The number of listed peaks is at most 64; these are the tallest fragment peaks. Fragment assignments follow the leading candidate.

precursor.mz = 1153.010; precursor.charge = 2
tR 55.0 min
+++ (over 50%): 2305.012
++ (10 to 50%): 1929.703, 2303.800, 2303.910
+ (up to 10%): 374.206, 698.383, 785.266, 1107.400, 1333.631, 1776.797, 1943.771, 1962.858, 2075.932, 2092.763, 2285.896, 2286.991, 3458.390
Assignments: 1333.631 [y12], 1776.797 [y17], 1962.858 [y19], 2075.932 [y20], 2305.012 [precursor]
Leading candidate: NDLGEGPSSDPVTFNTESADPR
Probability: 60%
Also possible: nothing close
Measured neutral mass: 2304.005 Da

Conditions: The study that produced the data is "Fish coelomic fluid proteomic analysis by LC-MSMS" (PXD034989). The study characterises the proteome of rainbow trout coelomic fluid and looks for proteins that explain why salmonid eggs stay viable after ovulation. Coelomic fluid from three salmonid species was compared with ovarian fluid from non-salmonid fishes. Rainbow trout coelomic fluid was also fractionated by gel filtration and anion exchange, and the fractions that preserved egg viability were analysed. Protein digestion was performed with trypsin. The spectra were recorded on timsTOF Pro.